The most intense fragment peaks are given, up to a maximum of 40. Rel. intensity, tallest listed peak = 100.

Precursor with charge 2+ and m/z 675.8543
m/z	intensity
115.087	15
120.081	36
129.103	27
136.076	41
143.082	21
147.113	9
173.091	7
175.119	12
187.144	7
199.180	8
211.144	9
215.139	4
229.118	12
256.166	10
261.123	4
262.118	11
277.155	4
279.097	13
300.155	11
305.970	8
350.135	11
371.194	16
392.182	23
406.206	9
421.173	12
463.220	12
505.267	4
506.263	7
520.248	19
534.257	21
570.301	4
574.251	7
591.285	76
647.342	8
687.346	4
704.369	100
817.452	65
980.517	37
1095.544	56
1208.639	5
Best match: AAIDYLIANSGSR
How sure: very strong
Chemical formula: C58H95N17O20; Monoisotopic mass: 1349.6939 Da; Mass error: +0.1 ppm; Explained intensity: 79%; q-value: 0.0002; Protein match: Radical SAM-family protein (CD630_27490, Q183I6); Species: Clostridioides difficile; Stretches of unproven order: S10-S12
Identified fragments: 704.369 y7 | 591.285 y6 | 817.452 y8 | 1095.544 y10 | 136.076 Y immonium | 980.517 y9 | 392.182 int(IDY) | 143.082 b2 | 534.257 b5 | 520.248 y5 | 371.194 b4 | 115.087 a2 | 279.097 int(DY) | 463.220 int(AIDY) | 229.118 int(ID) | 175.119 y1 | 300.155 int(AID) | 256.166 b3 | 406.206 y4 | 647.342 b6 | 506.263 a5 | 1208.639 y11 | 505.267 int(IDYL) | 277.155 int(YL) | 687.346 y7-NH3

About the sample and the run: Source species: Clostridioides difficile 630. Recorded for this sample: strain: 630; material: spores; extract: total spore proteins, urea 8 M. The proteins underwent trypsin digestion. Instrument: Q Exactive HF (fragmentation by HCD).